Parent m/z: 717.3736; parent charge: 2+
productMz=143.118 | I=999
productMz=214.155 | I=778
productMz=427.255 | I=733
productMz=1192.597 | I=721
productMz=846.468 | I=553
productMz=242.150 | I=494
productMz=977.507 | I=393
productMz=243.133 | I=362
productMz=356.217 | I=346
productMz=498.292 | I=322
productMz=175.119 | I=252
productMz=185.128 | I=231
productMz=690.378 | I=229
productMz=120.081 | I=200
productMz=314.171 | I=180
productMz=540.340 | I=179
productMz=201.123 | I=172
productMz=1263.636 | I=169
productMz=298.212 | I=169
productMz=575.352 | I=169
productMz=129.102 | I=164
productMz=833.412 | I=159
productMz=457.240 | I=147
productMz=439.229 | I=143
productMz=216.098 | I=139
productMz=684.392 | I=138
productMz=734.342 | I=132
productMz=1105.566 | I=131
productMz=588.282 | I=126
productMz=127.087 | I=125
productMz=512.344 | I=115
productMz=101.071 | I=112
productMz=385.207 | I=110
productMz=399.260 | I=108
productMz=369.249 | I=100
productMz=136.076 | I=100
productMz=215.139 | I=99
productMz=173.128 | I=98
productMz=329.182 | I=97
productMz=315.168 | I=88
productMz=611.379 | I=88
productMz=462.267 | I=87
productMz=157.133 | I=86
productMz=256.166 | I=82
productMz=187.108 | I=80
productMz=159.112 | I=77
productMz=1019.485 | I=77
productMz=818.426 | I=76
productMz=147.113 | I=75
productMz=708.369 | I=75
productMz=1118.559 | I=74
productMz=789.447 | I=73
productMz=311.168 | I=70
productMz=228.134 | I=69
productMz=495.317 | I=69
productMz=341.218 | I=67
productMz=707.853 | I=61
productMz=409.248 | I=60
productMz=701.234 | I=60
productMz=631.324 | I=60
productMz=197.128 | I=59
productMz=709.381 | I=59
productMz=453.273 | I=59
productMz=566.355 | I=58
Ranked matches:
1. (+57.02)-LASQMGVDLSTVR (prob. 85%)
2. something unlisted (prob. 15%)
Formula: C59H104N18O21S; Calculated mass: 1432.7344 Da; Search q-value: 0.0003; Observed mass: 1432.733 Da
Assigned peaks:
175.119  y1
462.267  y4
575.352  y5
690.378  y6
789.447  y7
846.468  y8
977.507  y9
1105.566  y10
1192.597  y11
1263.636  y12
242.150  b2
329.182  b3
457.240  b4
588.282  b5
311.168  b3-H2O
439.229  b4-H2O
143.118  a1
214.155  a2
708.369  precursor-H2O++
173.128  int LS-CO
201.123  int LS
216.098  int SQ
385.207  int GVDL
101.071  imm(Q)

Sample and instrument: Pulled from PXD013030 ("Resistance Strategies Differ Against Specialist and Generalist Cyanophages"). Conditions of this sample: organism: Synechococcus; treatment: uninfected. The enzyme used for digestion was trypsin. These are HCD spectra acquired on Q Exactive.